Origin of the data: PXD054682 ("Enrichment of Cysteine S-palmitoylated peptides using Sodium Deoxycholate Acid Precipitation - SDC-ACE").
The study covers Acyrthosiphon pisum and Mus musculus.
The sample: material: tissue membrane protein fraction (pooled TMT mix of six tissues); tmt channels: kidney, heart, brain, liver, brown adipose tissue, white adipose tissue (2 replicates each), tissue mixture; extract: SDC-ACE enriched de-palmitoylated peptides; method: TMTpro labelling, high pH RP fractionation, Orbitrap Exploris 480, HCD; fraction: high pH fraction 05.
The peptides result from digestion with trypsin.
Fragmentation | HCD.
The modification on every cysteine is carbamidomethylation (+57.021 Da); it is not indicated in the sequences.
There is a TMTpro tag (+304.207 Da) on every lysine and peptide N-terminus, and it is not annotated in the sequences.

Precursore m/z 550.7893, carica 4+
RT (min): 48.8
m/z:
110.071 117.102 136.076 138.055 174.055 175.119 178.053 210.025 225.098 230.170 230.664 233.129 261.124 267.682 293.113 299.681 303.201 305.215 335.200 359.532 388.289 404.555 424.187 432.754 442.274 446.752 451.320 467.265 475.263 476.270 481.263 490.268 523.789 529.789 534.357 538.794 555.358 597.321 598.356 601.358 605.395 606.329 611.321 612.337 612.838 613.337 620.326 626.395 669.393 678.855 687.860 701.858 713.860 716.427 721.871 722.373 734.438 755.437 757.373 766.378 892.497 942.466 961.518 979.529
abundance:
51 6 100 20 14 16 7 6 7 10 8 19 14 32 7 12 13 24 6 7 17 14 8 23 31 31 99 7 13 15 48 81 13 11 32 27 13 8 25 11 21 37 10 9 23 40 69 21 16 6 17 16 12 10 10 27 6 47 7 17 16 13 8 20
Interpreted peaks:
* 451.320 = y1
* 598.356 = y2
* 299.681 = y2 2+
* 669.393 = y3
* 335.200 = y3 2+
* 442.274 = b1
* 555.358 = b2
* 626.395 = b3
* 755.437 = b4
* 892.497 = b5
* 446.752 = b5 2+
* 979.529 = b6
* 490.268 = b6 2+
* 538.794 = b7 2+
* 359.532 = b7 3+
* 620.326 = b8 2+
* 701.858 = b9 2+
* 766.378 = b10 2+
* 534.357 = y2-CH4SO
* 267.682 = y2-CH4SO 2+
* 605.395 = y3-CH4SO
* 303.201 = y3-CH4SO 2+
* 734.438 = y4-CH4SO
* 961.518 = b6-H2O
* 481.263 = b6-H2O 2+
* 529.789 = b7-H2O 2+
* 757.373 = b10-H2O 2+
* 225.098 = int HS
* 233.129 = int PY-CO
* 261.124 = int PY
* 293.113 = int YE
* 424.187 = int PYY
* 110.071 = immonium H
* 136.076 = immonium Y
* 305.215 = intact tag
Candidate sequences:
#1 HLAEHSPYYEAM(+15.99)K, 99%
Mods: oxidation on M12
Elemental formula: C87[13C]14H152N20[15N]4O28S
Theoretical neutral mass: 2199.1280 Da
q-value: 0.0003
Protein match: Heat shock protein 75 kDa, mitochondrial (Trap1, Q9CQN1)
Position in protein: 508-520
Species: Mus musculus
Observed mass: 2199.128 Da